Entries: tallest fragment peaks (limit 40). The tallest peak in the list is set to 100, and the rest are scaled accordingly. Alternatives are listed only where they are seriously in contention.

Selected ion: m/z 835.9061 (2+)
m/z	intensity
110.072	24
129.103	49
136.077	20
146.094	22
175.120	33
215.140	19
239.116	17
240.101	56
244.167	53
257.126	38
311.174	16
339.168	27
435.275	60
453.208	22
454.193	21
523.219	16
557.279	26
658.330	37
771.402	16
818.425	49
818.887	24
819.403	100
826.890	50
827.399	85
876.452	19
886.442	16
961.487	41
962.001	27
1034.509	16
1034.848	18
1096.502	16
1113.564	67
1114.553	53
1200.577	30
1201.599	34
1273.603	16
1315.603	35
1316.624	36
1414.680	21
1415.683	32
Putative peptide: QQVDSPMNLYNHPK - almost certain
PTMs: none
Calculated monoisotopic mass: 1669.7882 Da
Error: +5.6 ppm
Backbone bonds with an ion: 7 of 13
Taxon: Acididesulfobacillus acetoxydans
Order not shown by the fragments: P6-N8, Y10-H12, P13-K14
What each peak is:
110.072	24	imm(H)
129.103	49	y1-H2O
136.077	20	imm(Y)
146.094	22	unknown
175.120	33	unknown
215.140	19	unknown
239.116	17	b2-H2O
240.101	56	b2-NH3
244.167	53	y2
257.126	38	b2
311.174	16	unknown
339.168	27	b3-NH3
435.275	60	unknown
453.208	22	b4-H2O
454.193	21	b4-NH3
523.219	16	unknown
557.279	26	y9²⁺
658.330	37	y5
771.402	16	y6
818.425	49	unknown
818.887	24	unknown
819.403	100	unknown
826.890	50	p-H2O²⁺
827.399	85	p-NH3²⁺
876.452	19	unknown
886.442	16	unknown
961.487	41	unknown
962.001	27	unknown
1034.509	16	unknown
1034.848	18	unknown
1096.502	16	unknown
1113.564	67	y9
1114.553	53	unknown
1200.577	30	y10
1201.599	34	unknown
1273.603	16	unknown
1315.603	35	y11
1316.624	36	unknown
1414.680	21	y12
1415.683	32	y12 13C

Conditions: The sample material stems from Acididesulfobacillus acetoxydans. The sample: strain: DSM 29876; material: cells; medium: anoxic basal medium with glycerol and yeast extract; time: mid-exponential phase; treatment: nitrate as electron acceptor (20 mM nitrate). The enzyme used for digestion was trypsin. The peptide ions were fragmented by HCD; the mass spectrometer was Orbitrap Exploris 480.